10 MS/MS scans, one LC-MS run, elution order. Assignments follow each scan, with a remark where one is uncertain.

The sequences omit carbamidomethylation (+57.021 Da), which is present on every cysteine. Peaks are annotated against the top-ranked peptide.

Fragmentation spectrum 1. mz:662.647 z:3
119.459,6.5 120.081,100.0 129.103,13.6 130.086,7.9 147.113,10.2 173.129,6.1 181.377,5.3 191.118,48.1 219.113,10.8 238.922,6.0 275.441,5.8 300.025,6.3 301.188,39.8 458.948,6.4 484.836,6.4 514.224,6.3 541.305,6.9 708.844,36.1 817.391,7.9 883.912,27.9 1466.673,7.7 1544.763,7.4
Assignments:
- y1, 147.113
- y3, 301.188
- y16++, 883.912
- b2, 219.113
- b9++, 514.224
- y1-H2O, 129.103
- y1-NH3, 130.086
- a2, 191.118
- Imm-F, 120.081
Putative IDs:
#1 FASEEYRGSVVENSEPGK via the M+1 peak | 0.60

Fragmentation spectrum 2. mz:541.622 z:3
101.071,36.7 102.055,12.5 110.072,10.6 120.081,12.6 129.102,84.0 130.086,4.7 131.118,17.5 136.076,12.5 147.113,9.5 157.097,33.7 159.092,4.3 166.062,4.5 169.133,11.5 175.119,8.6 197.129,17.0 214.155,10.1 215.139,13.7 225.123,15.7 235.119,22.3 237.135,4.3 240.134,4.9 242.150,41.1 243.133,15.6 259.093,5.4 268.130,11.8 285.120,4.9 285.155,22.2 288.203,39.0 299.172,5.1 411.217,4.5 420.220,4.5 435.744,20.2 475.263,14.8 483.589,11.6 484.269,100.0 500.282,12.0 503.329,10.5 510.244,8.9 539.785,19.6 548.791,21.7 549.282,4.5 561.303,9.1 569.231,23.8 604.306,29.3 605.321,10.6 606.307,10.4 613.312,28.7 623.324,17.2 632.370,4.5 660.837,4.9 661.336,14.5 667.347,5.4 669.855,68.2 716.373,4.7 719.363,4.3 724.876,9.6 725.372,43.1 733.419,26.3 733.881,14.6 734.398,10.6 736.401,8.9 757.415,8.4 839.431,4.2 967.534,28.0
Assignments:
- y1, 147.113
- y4, 503.329
- y5, 632.370
- y6, 733.419
- y7++, 435.744
- y8, 967.534
- y8++, 484.269
- y9++, 548.791
- y10++, 613.312
- y11++, 669.855
- y12++, 733.881
- b1, 157.097
- b2, 285.155
- y1-NH3, 130.086
- y8-H2O++, 475.263
- y9-H2O++, 539.785
- y10-H2O++, 604.306
- y11-NH3++, 661.336
- y12-H2O++, 724.876
- y12-NH3++, 725.372
- b2-NH3, 268.130
- a1, 129.102
- int. QL-CO, 214.155
- int. LE-CO, 215.139
- int. LE-H2O, 225.123
- int. PH, 235.119
- int. QL, 242.150
- int. LE, 243.133
- int. EE, 259.093
- Imm-Q, 101.071
- Imm-E, 102.055
- Imm-H, 110.072
Putative IDs:
#1 [+43.0058]-LQLEEPHTETVRK | 0.85
Share of listed intensity explained: 72%

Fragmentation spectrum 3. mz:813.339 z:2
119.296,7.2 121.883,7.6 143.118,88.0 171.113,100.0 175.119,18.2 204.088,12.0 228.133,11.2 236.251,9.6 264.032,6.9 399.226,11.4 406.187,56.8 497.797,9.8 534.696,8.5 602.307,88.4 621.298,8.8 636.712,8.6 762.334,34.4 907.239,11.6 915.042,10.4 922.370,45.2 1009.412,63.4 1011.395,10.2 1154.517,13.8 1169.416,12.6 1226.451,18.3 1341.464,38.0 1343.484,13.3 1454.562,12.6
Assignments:
- y1, 175.119
- y3, 406.187
- y5, 602.307
- y6, 762.334
- y7, 922.370
- y8, 1009.412
- y9, 1169.416
- y10, 1226.451
- y11, 1341.464
- y12, 1454.562
- b2, 171.113
- b4, 399.226
- a2, 143.118
Putative IDs:
#1 AVLDGCSCCPVCAR via the M+1 peak | 0.99
Share of listed intensity explained: 80% | Taxon: Macaca mulatta

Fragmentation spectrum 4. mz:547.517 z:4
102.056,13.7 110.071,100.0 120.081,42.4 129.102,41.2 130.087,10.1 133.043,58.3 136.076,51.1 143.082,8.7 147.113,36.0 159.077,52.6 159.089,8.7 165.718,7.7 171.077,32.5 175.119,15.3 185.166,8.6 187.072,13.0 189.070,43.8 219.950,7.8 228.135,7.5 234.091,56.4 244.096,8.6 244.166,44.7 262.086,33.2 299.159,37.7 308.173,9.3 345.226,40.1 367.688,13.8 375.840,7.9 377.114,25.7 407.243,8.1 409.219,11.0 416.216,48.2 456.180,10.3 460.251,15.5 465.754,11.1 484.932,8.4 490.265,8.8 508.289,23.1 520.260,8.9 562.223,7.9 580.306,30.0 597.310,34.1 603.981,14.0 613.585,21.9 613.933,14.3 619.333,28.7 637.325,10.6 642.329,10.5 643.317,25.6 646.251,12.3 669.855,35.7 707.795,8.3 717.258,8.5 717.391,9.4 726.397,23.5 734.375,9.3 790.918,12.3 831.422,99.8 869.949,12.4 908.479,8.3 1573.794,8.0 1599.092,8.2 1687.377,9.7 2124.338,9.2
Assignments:
- y1, 175.119
- y3, 345.226
- y4, 460.251
- y5, 597.310
- y5++, 299.159
- y6, 734.375
- y6++, 367.688
- y7, 831.422
- y7++, 416.216
- y8++, 465.754
- y11++, 619.333
- y12++, 669.855
- y13++, 726.397
- y14++, 790.918
- y16++, 869.949
- y16+++, 580.306
- y17+++, 603.981
- y18+++, 642.329
- b2, 262.086
- b3, 377.114
- y13-H2O++, 717.391
- b7-H2O, 717.258
- a1, 133.043
- a2, 234.091
- int. GT, 159.077
- int. DA, 187.072
- int. GHL, 308.173
- int. GHLV, 407.243
- int. LTGH, 409.219
- Imm-E, 102.056
- Imm-H, 110.071
Putative IDs:
#1 CTDAGTELTGHLVPHHDGLR via the M+1 peak | 0.99
Share of listed intensity explained: 61% | Taxon: Macaca mulatta

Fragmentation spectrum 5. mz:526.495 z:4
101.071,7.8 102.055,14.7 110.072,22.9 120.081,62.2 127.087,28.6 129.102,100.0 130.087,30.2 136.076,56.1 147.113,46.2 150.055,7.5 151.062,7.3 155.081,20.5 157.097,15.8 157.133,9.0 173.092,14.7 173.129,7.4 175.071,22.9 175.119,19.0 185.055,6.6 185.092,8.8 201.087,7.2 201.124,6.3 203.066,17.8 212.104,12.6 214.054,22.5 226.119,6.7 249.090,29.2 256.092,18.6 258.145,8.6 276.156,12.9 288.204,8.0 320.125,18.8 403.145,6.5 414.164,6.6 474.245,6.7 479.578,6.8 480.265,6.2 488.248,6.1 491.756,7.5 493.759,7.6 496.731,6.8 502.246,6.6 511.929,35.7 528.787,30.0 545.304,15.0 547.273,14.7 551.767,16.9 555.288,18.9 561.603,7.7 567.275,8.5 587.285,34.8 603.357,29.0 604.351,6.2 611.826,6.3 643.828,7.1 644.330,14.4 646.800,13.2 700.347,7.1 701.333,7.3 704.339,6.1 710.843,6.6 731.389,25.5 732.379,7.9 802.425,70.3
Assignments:
- y1, 147.113
- y4, 502.246
- y9++, 551.767
- y10++, 587.285
- y11++, 643.828
- y12++, 701.333
- y15+++, 567.275
- b2, 203.066
- b4, 403.145
- y1-H2O, 129.102
- y1-NH3, 130.087
- y2-NH3, 201.124
- y10-CH4SO++, 555.288
- y11-CH4SO++, 611.826
- b2-H2O, 185.055
- b3-H2O, 256.092
- a2, 175.071
- int. PNSD, 414.164
- Imm-E, 102.055
- Imm-H, 110.072
- y11++ isotope, 644.330
Putative IDs:
#1 DSAEPNSDLAESIRDM[+15.9949]HAK via the M+1 peak | 0.90
Share of listed intensity explained: 37% | Taxon: Macaca mulatta

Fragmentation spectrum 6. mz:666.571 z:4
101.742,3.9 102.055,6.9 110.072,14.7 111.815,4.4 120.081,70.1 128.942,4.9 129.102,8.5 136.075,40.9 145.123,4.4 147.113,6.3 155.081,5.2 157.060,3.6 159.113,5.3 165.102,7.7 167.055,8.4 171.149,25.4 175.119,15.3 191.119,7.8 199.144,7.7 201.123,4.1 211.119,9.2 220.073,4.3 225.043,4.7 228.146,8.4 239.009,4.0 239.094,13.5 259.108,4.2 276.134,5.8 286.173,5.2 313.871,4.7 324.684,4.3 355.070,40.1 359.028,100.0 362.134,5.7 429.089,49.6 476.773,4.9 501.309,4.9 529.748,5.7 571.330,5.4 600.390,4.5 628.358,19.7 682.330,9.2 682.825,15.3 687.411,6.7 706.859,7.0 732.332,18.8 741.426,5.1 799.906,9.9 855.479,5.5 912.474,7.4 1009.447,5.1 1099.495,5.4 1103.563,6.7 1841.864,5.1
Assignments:
- y1, 175.119
- y4, 571.330
- y4++, 286.173
- y5, 628.358
- y6, 741.426
- y7, 855.479
- y8++, 476.773
- b8++, 529.748
- b11++, 732.332
- b16-NH3++, 1009.447
- Imm-E, 102.055
- Imm-H, 110.072
- Imm-F, 120.081
- Imm-Y, 136.075
Putative IDs:
#1 RHFIQDTCLYECSPNLGPWIR via the M+1 peak | 0.90
Share of listed intensity explained: 33%

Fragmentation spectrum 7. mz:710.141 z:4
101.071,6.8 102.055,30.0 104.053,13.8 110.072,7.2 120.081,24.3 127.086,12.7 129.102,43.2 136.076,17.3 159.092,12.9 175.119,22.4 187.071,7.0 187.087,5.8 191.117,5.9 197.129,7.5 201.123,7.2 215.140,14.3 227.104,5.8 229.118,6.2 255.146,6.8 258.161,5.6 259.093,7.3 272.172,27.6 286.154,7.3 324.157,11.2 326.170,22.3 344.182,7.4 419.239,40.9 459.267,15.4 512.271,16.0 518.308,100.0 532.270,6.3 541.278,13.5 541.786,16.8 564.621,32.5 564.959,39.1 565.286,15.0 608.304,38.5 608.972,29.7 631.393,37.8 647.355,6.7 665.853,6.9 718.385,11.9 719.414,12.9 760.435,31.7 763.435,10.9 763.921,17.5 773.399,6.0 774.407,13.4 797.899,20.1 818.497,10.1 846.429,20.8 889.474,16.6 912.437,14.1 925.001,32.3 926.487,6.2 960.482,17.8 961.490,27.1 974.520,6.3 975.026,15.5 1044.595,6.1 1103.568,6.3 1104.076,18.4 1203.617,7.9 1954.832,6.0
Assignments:
- y1, 175.119
- y2, 272.172
- y3, 419.239
- y4, 518.308
- y5, 631.393
- y6, 760.435
- y7, 889.474
- b2, 201.123
- b14++, 763.435
- b17++, 925.001
- b20++, 1103.568
- y2-NH3, 255.146
- int. EPP, 324.157
- int. PEV, 326.170
- int. LTE, 344.182
- int. PALTE, 512.271
- Imm-E, 102.055
- Imm-F, 120.081
- b20++ isotope, 1104.076
Putative IDs:
#1 LSLKPALTEESVKEPPEVEEIVFPR via the M+1 peak | 0.90
Share of listed intensity explained: 43%

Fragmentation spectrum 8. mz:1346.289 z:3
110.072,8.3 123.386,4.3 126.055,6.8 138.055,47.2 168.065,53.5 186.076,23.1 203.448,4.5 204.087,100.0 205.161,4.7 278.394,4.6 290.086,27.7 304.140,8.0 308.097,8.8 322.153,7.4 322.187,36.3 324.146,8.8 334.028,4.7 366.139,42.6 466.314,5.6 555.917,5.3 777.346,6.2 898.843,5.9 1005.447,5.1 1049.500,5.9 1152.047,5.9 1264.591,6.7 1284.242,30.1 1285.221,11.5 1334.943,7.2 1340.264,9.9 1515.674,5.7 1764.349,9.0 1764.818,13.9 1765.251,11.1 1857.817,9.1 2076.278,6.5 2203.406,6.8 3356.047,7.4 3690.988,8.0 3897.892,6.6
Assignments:
- y2, 322.187
- y7, 777.346
- y10, 1049.500
- y12, 1264.591
- y20++, 1152.047
- y32++, 1764.349
- b3, 322.153
- b3-H2O, 304.140
- Imm-H, 110.072
Putative IDs:
#1 SPHWGSTYSVSVVETDYDHYALLYSQGSKGPGEDFR via the M+2 peak | 0.60

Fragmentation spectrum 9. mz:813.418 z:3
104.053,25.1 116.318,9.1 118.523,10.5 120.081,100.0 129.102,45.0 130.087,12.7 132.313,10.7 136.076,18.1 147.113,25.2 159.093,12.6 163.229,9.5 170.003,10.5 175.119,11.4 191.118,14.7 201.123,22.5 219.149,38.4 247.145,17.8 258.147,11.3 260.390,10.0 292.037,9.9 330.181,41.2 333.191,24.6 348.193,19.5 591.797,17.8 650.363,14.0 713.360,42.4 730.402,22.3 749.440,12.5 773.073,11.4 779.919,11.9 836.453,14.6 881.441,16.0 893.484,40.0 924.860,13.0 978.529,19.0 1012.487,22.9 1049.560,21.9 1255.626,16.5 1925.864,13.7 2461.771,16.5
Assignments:
- y1, 147.113
- y2, 333.191
- y5, 650.363
- y6, 749.440
- y7, 836.453
- y8, 893.484
- y11, 1255.626
- b2, 258.147
- b6, 713.360
- b8, 881.441
- b9, 1012.487
- b11++, 591.797
- y1-H2O, 129.102
- y1-NH3, 130.087
- Imm-M, 104.053
- Imm-F, 120.081
- Imm-W, 159.093
Putative IDs:
#1 KENNQVPAMVAFSQGSVGFLWK via the M+1 peak | 0.99
Share of listed intensity explained: 54%

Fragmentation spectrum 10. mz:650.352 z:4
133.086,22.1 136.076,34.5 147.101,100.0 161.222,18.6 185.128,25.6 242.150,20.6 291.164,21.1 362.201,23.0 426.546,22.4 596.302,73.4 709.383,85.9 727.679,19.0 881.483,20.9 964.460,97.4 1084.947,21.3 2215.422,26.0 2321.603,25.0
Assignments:
- y3, 291.164
- y4, 362.201
- y6, 596.302
- y7, 709.383
- b9, 964.460
- int. AL, 185.128
- int. ALG, 242.150
- Imm-Y, 136.076
Putative IDs:
#1 LHLETDSPALVALGALDTALYAAGSK via the M+1 peak | 0.60

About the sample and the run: Derived from Macaca mulatta. CSF (50 µL) digested with LysC and trypsin by FASP, desalted on C18 STAGE tips. 1 µg peptides on EASY-nLC 1000, 50 cm C18 column, 270 min gradient, Q Exactive, top 10 fragmentation, label-free quantification. Conditions of this sample: material: cerebrospinal fluid. Enzymatic digestion was performed using trypsin. Which instrument and fragmentation? Q Exactive and HCD.